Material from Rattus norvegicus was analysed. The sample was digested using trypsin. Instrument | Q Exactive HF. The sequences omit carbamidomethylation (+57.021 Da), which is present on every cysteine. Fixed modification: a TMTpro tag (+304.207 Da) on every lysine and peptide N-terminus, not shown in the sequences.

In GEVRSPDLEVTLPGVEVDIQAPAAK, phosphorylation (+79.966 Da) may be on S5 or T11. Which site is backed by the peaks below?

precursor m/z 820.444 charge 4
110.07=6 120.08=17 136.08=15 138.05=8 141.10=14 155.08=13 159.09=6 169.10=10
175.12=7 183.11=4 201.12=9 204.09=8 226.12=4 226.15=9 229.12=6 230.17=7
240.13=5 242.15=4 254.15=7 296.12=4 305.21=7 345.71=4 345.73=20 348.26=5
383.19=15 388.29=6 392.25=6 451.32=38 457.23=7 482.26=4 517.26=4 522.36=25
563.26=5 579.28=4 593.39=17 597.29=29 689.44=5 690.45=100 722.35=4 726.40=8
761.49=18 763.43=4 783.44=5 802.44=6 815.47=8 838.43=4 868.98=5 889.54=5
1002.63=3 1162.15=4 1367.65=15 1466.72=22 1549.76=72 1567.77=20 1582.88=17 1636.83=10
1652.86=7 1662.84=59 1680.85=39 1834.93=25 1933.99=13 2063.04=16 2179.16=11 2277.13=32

The site is S5: GEVRS[Phospho]PDLEVTLPGVEVDIQAPAAK. What is seen for b5 2+ at 457.23, b9 at 1367.65 and b10 at 1466.72 fits S5 and does not fit T11.

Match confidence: 99%
Identified fragments: 451.32 (y1), 522.36 (y2), 593.39 (y3), 690.45 (y4), 345.73 (y4 2+), 761.49 (y5), 889.54 (y6), 1002.63 (y7), 457.23 (b5 2+), 563.26 (b7 2+), 1367.65 (b9), 1466.72 (b10), 1567.77 (b11), 1680.85 (b12), 1834.93 (b14), 1933.99 (b15), 2063.04 (b16), 2277.13 (b18), 815.47 (b5-H3PO4), 1549.76 (b11-H2O), 1582.88 (b12-H3PO4), 1662.84 (b12-H2O), 868.98 (b14-H3PO4 2+), 2179.16 (b18-H3PO4), 1652.86 (a12), 141.10 (internal-AP-CO), 155.08 (internal-PG), 169.10 (internal-AP), 183.11 (internal-VT-H2O), 201.12 (internal-VT), 229.12 (internal-EV), 240.13 (internal-APA), 242.15 (internal-IQ), 254.15 (internal-PGV), 383.19 (internal-PGVE), 482.26 (internal-PGVEV), 597.29 (internal-PGVEVD), 305.21 (tag ion)